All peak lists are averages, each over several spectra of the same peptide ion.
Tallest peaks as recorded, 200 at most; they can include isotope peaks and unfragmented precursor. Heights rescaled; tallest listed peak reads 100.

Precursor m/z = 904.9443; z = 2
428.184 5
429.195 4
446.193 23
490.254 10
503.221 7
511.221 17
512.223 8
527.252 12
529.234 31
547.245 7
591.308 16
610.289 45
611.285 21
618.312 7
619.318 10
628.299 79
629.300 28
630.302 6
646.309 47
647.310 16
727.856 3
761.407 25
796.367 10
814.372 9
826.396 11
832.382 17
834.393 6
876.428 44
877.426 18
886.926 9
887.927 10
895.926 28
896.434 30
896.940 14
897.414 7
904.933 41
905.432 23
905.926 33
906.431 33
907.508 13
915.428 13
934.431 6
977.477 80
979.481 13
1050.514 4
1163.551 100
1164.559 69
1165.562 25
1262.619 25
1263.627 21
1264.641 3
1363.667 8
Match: GTWTTVWTDGLTSLDR (99%)
PTMs: none
Theoretical neutral mass: 1807.8741 Da
Species: Zea mays
Residues the ladder does not order: G1-T4, G10-L11, S13-R16
Peak labels: 428.18 is b(4)-18 | 446.19 is b(4) | 490.25 is y(4) | 529.23 is b(5)-18 | 547.25 is b(5) | 591.31 is y(5) | 618.31 is a(6) | 628.30 is b(6)-18 | 629.30 is b(6)-18 iso1 | 630.30 is b(6)-18 iso2 | 646.31 is b(6) | 647.31 is b(6) iso1 | 761.41 is y(7) | 814.37 is b(7)-18 | 832.38 is b(7) | 876.43 is y(8) | 877.43 is y(8) iso1 | 895.93 is parent-18(2+) | 896.43 is parent-18(2+) iso1 | 896.94 is parent-18(2+) iso2 | 904.93 is parent(2+) | 905.43 is parent(2+) iso1 | 905.93 is parent(2+) iso2 | 906.43 is parent(2+) iso3 | 915.43 is b(8)-18 | 977.48 is y(9) | 1163.55 is y(10) | 1164.56 is y(10) iso1 | 1165.56 is y(10) iso2 | 1262.62 is y(11) | 1263.63 is y(11) iso1 | 1264.64 is y(11) iso2 | 1363.67 is y(12)

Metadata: Taxon: Zea mays. Fragmentation | CID.